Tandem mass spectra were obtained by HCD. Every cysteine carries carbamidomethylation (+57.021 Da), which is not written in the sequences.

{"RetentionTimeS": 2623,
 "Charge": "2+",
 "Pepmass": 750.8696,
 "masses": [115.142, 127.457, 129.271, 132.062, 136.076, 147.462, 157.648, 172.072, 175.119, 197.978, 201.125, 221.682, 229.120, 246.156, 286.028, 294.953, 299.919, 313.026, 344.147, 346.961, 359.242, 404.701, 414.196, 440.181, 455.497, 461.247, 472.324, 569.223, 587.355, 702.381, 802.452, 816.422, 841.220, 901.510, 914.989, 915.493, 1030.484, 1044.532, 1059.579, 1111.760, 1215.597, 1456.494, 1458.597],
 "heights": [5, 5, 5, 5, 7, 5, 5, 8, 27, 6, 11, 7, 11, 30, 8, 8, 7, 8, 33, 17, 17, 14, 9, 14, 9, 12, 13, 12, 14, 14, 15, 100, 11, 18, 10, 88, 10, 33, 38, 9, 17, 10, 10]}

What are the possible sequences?
GDLGNEVNDDILAR (0.99)

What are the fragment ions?
172.072: int(GN); 175.119: y1+; 201.125: int(DL-CO); 229.120: int(DL); 246.156: y2+; 344.147: int(DDI); 359.242: y3+; 414.196: int(LGNE); 440.181: b5-NH3+; 472.324: y4+; 569.223: b6-NH3+; 587.355: y5+; 702.381: y6+; 816.422: y7+; 915.493: y8+; 1044.532: y9+; 1215.597: y11+

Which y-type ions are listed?
y1, y2, y3, y4, y5, y6, y7, y8, y9 and y11.

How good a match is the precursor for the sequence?
The expected m/z is 750.8681, making the error +2.0 ppm.

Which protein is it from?
RNA-binding protein 42 (RBM42, Q9BTD8), residues 386 to 399.